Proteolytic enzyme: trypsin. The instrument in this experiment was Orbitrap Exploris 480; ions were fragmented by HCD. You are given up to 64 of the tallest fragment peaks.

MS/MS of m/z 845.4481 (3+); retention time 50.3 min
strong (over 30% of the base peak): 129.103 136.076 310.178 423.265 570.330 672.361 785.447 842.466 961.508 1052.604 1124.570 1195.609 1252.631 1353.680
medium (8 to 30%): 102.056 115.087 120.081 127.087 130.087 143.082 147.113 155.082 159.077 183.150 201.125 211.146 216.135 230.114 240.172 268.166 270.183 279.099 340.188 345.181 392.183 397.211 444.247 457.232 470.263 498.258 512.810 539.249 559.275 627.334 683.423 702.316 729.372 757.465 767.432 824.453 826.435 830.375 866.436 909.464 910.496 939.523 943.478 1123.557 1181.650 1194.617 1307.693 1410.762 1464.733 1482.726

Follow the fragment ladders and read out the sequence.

Since the precursor at m/z 845.4481 has charge 3+, its neutral mass is 2533.322 Da.

y series | from C-terminus | start H2O + H+ (19.018):
y1 147.113: +128.095 = K
y2 310.178: +163.065 = Y
y3 423.265: +113.087 = L/I
y4 570.330: +147.065 = F
y5 683.423: +113.093 = L/I
y7 961.508: +278.085 = maybe D + Y, or M + M(+15.99); order not shown
y8 1124.570: +163.062 = Y
y9 1195.609: +71.039 = A
y10 1252.631: +57.022 = G
y11 1353.680: +101.049 = T
y12 1482.726: +129.046 = E
Final y -> MH+: 1051.60 = a gap that this step does not resolve

Stepping through the b ions from the N-terminus, beginning from a proton (1.007):
b2 216.135: +215.128 = maybe K + S; order not shown
b3 345.181: +129.046 = E
b4 444.247: +99.066 = V
b5 559.275: +115.028 = D
b6 672.361: +113.086 = L/I
b7 785.447: +113.086 = L/I
b8 842.466: +57.019 = G
b9 939.523: +97.057 = P
b10 1052.604: +113.081 = L/I
b11 1181.650: +129.046 = E
b ion 1410.762: +229.112 = maybe Q + T; order not shown

Partial sequence: [gap 215.128]EVDLLGPLETGAY[gap 278.085]LFLYK. Leu and Ile weigh the same, so both are written L.

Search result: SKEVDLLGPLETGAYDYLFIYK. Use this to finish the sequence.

- SK: calculated 215.127, observed 215.128
- DY: calculated 278.090, observed 278.085
The peptide's calculated mass is 2533.299 Da.

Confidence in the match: 99%
Identified fragments: {"imm E": 102.056, "imm F": 120.081, "internal GP-CO": 127.087, "y1-H2O": 129.103, "y1-NH3": 130.087, "imm Y": 136.076, "y1": 147.113, "internal GP": 155.082, "internal TG": 159.077, "internal PL-CO": 183.150, "internal PL": 211.146, "b2": 216.135, "internal TGA": 230.114, "internal LGP": 268.166, "internal YD": 279.099, "y2": 310.178, "internal PLE": 340.188, "b3": 345.181, "internal DYL": 392.183, "internal GPLE": 397.211, "y3": 423.265, "b4": 444.247, "internal EVDL": 457.232, "b9++": 470.263, "internal PLETG": 498.258, "internal DYLF": 539.249, "b5": 559.275, "y4": 570.330, "b6": 672.361, "y5": 683.423, "b7-H2O": 767.432, "b7": 785.447, "b8-H2O": 824.453, "b8": 842.466, "y15-H2O++": 866.436, "b9": 939.523, "y7": 961.508, "b10": 1052.604, "y8": 1124.570, "b11": 1181.650, "b21++": 1194.617, "y9": 1195.609, "y10": 1252.631, "y11": 1353.680, "b14": 1410.762, "y12": 1482.726}